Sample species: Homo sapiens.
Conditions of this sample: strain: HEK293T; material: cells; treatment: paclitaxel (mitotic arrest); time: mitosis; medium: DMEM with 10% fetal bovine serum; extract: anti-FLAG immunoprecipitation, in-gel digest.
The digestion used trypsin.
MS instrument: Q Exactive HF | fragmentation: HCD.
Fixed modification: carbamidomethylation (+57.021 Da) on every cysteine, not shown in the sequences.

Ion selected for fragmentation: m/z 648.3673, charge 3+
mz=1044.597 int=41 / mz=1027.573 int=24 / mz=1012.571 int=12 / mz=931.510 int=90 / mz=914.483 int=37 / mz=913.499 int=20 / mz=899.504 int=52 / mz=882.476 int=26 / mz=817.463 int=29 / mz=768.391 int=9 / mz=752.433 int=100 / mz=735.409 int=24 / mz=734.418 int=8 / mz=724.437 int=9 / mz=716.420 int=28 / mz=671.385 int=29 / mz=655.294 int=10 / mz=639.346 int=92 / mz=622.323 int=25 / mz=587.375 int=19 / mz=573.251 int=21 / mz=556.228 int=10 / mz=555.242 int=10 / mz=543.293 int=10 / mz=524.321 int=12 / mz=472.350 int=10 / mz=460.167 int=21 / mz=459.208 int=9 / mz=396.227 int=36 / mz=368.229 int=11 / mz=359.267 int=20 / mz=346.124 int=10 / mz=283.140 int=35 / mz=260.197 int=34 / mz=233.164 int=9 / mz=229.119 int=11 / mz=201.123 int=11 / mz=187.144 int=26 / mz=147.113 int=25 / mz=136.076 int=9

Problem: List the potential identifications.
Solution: DLKPANLFINTEDLVLK (confidence 99%)

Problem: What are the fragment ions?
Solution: 147.113: y1, 201.123: a2, 229.119: b2, 260.197: y2, 283.140: int. PAN, 346.124: int. TED, 359.267: y3, 396.227: int. PANL, 459.208: int. TEDL, 460.167: int. NTED, 472.350: y4, 543.293: int. PANLF, 587.375: y5, 622.323: b6-NH3, 639.346: b6, 716.420: y6, 724.437: a7, 734.418: b7-H2O, 735.409: b7-NH3, 752.433: b7, 817.463: y7, 882.476: b8-NH3, 899.504: b8, 913.499: y8-H2O, 914.483: y8-NH3, 931.510: y8, 1027.573: y9-NH3, 1044.597: y9

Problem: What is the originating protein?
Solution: Mitogen-activated protein kinase 6 (MAPK6, Q16659), residues 152 to 168.